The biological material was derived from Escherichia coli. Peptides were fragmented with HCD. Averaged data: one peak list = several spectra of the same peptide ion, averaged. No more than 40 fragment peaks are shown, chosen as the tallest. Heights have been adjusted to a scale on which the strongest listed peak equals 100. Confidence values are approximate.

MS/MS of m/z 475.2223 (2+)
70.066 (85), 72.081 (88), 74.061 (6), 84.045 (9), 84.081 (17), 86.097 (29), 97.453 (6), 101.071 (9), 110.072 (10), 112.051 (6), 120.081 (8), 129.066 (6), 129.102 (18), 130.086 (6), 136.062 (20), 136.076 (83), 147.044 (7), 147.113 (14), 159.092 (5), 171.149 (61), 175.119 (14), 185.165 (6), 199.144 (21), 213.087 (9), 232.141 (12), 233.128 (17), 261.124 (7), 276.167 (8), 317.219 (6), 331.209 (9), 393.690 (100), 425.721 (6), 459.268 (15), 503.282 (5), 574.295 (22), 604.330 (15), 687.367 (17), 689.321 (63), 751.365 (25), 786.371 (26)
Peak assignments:
175.119 → y1 +R
232.141 → y2 +G
331.209 → y3 +V
459.268 → y4 +Q
574.295 → y5 +D
689.321 → y6 +N[Deamidated]
786.371 → y7 +P
393.690 → y7 2+
261.124 → b2 +YP
233.128 → a2
213.087 → PN[Deamidated] internal
70.066 → immonium P
72.081 → immonium V
84.045 → immonium Q-NH3
101.071 → immonium Q
136.076 → immonium Y
Proposed peptide: YPN[Deamidated]DQVGR [confident]
Modifications: deamidation on N3
Calculated mass: 948.4301 Da
Intensity explained: 63%
Cleavages seen: 7 of 7
Protein match: Hydrogenase-1 large chain (hyaB, P0ACD8)
Order not shown by the fragments: none